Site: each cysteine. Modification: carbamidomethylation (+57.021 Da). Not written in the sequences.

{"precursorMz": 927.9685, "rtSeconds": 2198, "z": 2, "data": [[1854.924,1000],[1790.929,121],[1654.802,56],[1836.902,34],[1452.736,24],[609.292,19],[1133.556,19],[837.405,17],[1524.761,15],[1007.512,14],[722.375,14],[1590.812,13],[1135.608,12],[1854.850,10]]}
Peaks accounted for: y5 609.292, y6 722.375, y7 837.405, y9 1007.512, b11 1133.556, y10 1135.608, y13 1452.736, y15-CH4SO 1590.812, y15 1654.802, p 1854.924
Proposed peptide: TVMATTDKGLDISLM[Oxidation]DK
Posterior probability: 90%
Mods: oxidation on M15 | Elemental formula: C77H135N19O29S2 | Theoretical neutral mass: 1853.9115 Da | Precursor error: +5.9 ppm | Share of listed intensity explained: 87% | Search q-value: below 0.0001 | From protein: M13 family peptidase (D1632_14295, A0A3M7L7M8) | Species: Chryseobacterium nematophagum | Precursor neutral mass: 1853.922 Da | Residues whose order the peaks leave open: T1-V2, M3-A4, T5-D7, G9-L10, S13-K17

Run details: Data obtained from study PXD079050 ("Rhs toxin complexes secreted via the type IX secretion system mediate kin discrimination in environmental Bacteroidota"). This sample is of Chryseobacterium nematophagum origin. Experimental condition: material: culture supernatant (secreted proteins); time: overnight culture; extract: TCA precipitation. Enzyme used for proteolysis: trypsin. Instrument of acquisition: timsTOF HT.